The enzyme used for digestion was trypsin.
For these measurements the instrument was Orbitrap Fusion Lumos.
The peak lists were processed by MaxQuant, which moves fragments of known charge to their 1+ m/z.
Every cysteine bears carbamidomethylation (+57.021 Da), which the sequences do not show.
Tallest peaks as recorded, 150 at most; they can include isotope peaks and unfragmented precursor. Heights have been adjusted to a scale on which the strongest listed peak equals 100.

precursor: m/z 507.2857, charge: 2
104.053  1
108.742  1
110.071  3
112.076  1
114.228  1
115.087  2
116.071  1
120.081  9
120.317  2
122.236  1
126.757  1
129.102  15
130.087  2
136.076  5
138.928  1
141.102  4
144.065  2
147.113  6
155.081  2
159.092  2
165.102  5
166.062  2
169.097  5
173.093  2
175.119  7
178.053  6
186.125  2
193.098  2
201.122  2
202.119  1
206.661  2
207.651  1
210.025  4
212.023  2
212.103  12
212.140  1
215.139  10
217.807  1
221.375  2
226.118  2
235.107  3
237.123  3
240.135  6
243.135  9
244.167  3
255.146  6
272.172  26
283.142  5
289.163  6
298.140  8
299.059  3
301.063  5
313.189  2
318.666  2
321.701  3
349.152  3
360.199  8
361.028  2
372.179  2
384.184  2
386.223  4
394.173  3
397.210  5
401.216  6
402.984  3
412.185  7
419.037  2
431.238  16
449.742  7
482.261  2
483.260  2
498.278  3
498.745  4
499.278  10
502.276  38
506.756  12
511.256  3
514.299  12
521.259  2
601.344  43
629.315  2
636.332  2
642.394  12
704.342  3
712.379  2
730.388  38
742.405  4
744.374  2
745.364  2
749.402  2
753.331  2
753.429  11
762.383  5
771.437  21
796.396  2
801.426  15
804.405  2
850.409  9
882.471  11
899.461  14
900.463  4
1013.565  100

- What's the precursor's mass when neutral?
  From (m/z − 1.00728) × 2 we get 1012.557 Da.

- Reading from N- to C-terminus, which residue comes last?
  R, that is, arginine.

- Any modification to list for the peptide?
  None to report.

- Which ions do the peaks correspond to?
  - 175.119: y1
- 215.139: a2
- 243.135: b2
- 255.146: y2-NH3
- 272.172: y2
- 313.189: y5-NH3++
- 321.701: y5++
- 372.179: b3
- 386.223: y6++
- 401.216: y3
- 482.261: b4-H2O
- 498.278: parent-H2O++
- 514.299: y4
- 642.394: y5
- 742.405: b6
- 753.429: y6-H2O
- 771.437: y6
- 882.471: y7-H2O
- 1013.565: parent

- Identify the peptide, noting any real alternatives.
    LEEKIEPR (secure)

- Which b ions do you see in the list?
  b2, b3 and b6.